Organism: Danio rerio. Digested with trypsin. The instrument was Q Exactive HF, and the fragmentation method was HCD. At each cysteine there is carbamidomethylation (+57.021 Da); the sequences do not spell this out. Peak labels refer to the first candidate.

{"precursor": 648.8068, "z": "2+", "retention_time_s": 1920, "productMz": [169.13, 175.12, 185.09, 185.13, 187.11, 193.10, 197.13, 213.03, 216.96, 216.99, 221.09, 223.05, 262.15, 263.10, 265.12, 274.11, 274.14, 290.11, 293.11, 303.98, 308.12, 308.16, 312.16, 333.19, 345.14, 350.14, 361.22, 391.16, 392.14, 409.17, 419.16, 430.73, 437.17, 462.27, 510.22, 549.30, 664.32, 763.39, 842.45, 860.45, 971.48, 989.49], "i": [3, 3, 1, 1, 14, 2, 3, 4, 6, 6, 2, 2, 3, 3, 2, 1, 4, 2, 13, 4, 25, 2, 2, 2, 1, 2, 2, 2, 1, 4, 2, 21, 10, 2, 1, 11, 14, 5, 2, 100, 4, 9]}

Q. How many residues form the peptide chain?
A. 12 residues in total.

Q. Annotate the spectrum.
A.
175.12  y1
262.15  y2
361.22  y3
462.27  y4
549.30  y5
664.32  y6
763.39  y7
860.45  y8
430.73  y8^2
989.49  y9
308.12  b3
437.17  b4
971.48  y9-H2O
290.11  b3-H2O
419.16  b4-H2O
409.17  a4
169.13  int. PV-CO
187.11  int. VS
193.10  int. GY-CO
197.13  int. PV
221.09  int. GY
265.12  int. YE-CO
293.11  int. YE
312.16  int. PVD
350.14  int. GYE

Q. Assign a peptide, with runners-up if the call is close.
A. SGYEPVDSTVSR
Certainty: 0.99

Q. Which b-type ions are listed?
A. b3 and b4.